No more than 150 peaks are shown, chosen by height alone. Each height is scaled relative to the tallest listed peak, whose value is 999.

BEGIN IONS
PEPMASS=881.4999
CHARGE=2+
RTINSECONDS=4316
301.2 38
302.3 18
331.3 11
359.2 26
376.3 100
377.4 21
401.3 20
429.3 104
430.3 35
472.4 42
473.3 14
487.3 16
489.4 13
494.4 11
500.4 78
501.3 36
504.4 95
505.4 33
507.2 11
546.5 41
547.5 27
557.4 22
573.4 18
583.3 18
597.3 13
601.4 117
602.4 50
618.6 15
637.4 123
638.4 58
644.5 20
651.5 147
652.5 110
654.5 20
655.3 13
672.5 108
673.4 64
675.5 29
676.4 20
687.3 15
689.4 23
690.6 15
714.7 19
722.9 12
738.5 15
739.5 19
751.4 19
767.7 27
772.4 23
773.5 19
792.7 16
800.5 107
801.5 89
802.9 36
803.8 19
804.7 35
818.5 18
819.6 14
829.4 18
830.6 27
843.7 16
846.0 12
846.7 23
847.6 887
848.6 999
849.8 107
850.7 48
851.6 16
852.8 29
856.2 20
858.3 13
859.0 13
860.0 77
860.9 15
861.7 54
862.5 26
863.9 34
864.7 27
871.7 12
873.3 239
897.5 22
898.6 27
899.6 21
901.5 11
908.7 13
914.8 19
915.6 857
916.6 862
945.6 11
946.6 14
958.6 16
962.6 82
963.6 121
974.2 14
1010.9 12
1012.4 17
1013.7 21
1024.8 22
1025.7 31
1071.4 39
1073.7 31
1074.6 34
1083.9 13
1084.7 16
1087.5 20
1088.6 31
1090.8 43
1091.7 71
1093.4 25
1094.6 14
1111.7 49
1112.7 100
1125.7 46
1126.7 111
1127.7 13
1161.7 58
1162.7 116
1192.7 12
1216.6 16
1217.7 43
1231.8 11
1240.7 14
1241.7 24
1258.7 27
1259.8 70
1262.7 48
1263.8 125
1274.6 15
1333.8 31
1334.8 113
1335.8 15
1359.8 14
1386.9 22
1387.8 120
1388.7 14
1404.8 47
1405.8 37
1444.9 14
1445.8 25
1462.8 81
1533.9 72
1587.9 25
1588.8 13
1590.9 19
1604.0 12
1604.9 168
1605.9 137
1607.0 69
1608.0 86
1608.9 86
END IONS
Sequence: [TMT6plex]-AQATAQDPVFQK[TMT6plex]
Assignment confidence: 99%
Modified residues: a TMT 6/10/11-plex tag on the N-terminus and a TMT 6/10/11-plex tag on K12 | Calculated monoisotopic mass: 1760.9827 Da | Error: +1.5 ppm | Matched intensity: 35% | Protein: Transformation/transcription domain-associated protein (TRRAP, Q9Y4A5) | Species: Homo sapiens
Assignments:
  376.3 y1
  504.4 y2
  651.5 y3
  847.6 y5
  962.6 y6
  1090.8 y7
  1161.7 y8
  1262.7 y9
  1333.8 y10
  301.2 b1
  429.3 b2
  500.4 b3
  601.4 b4
  672.5 b5
  800.5 b6
  915.6 b7
  1111.7 b9
  1258.7 b10
  1386.9 b11
  359.2 y1-NH3
  830.6 y5-NH3
  1073.7 y7-NH3
  897.5 b7-H2O
  898.6 b7-NH3
  1241.7 b10-NH3
  472.4 a3
  377.4 y1 iso1
  430.3 b2 iso1
  505.4 y2 iso1
  602.4 b4 iso1

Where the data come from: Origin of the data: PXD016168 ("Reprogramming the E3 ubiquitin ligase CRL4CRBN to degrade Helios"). The sample comes from Homo sapiens. The proteins were cleaved with trypsin. Acquisition: CID on Orbitrap Fusion Lumos. Fragment tolerance: 0.5 m/z.